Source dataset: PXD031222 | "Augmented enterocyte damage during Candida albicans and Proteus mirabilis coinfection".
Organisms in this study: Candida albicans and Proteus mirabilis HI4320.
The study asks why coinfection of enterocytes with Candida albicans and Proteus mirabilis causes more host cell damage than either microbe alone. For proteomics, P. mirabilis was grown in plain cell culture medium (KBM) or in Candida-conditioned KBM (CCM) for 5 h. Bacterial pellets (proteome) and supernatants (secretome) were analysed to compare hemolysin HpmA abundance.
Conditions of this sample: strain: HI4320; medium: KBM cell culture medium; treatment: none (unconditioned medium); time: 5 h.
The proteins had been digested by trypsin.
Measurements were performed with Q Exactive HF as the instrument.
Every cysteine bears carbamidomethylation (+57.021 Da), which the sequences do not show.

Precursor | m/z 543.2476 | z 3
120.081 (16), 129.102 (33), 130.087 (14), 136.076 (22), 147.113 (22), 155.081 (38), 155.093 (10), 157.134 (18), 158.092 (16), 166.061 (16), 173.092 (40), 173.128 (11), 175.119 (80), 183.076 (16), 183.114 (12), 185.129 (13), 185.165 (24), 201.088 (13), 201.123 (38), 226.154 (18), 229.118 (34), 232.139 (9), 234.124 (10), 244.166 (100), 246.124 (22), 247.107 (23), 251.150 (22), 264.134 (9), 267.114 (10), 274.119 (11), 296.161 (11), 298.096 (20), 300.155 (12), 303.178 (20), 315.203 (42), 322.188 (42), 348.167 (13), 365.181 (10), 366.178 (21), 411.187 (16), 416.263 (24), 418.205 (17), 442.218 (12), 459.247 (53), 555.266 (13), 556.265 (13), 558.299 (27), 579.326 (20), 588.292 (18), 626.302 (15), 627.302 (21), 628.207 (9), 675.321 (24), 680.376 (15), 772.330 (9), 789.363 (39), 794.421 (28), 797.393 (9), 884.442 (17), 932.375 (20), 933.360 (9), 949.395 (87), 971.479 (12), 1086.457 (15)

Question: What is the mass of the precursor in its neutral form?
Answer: First m/z − 1.00728, then × 3: 1626.721 Da.

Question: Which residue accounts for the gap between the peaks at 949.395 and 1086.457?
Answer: The distance between the peaks is 137.062, which fits the residue mass of histidine (H), 137.059.

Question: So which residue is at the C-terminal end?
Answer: R, arginine.

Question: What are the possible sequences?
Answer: EALDIHCNSEHFR
Estimated probability: 99%

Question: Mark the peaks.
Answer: 175.12 (y1), 322.19 (y2), 459.25 (y3), 588.29 (y4), 675.32 (y5), 789.36 (y6), 949.40 (y7), 1086.46 (y8), 201.09 (b2), 158.09 (y1-NH3), 442.22 (y3-NH3), 932.38 (y7-NH3), 183.08 (b2-H2O), 296.16 (b3-H2O), 411.19 (b4-H2O), 173.09 (a2), 300.16 (internal ALD), 366.18 (internal DIH), 120.08 (immonium F)

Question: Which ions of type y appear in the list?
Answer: y1, y2, y3, y4, y5, y6, y7 and y8.

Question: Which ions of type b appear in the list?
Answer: b2.